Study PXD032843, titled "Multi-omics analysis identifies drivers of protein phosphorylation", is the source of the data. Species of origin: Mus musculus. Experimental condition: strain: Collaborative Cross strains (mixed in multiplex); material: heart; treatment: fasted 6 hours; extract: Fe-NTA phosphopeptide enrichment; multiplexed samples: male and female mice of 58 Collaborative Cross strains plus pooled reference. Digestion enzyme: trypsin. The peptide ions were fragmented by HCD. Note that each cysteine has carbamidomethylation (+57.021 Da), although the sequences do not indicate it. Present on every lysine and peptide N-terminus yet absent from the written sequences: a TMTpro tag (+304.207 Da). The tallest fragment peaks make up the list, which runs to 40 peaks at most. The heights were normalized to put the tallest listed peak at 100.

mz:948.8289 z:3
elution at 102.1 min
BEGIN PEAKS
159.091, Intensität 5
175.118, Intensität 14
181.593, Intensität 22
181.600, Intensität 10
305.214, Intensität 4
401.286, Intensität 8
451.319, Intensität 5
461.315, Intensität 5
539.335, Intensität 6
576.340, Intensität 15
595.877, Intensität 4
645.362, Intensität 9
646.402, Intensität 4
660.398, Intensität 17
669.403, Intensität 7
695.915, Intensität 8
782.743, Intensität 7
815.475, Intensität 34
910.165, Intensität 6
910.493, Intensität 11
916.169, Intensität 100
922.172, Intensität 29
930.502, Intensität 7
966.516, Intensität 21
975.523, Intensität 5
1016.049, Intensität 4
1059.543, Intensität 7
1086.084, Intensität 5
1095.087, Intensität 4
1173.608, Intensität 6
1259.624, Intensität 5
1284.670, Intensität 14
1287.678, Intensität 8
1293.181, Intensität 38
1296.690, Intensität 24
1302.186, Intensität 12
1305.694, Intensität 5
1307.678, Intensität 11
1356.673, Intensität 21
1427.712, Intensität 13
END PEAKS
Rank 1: RDS[+79.9663]KLEAPAEEDVWEILR - very high
Formula: C110[13C]14H201N28[15N]4O41P
Theoretical neutral mass: 2843.4716 Da
Precursor mass error: -2.4 ppm
Share of listed intensity explained: 59%
Backbone bonds with an ion: 10 of 17
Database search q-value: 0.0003
Source protein: Myosin-binding protein C, cardiac-type (Mybpc3, O70468)
Location: 305-322
Organism: Mus musculus
Observed mass: 2843.465 Da
Order not fixed by the main ion series: S3-E6, A9-E10, V13-E15
Annotated peaks: 916.169 = prec-98^3, 815.475 = y6, 1356.673 = y11, 966.516 = b12-98^2, 660.398 = b6-98^2, 576.340 = b2, 175.118 = y1, 1427.712 = y12, 645.362 = b3-98, 695.915 = b7-98^2, 401.286 = y3, 930.502 = y7, 1059.543 = y8, 1173.608 = b15-98^2, 539.335 = b4-98^2, 159.091 = W immonium, 1086.084 = y16-98^2, 1259.624 = y10, 461.315 = b1, 1016.049 = b13-98^2, 305.214 = cleaved tag, 595.877 = b5-98^2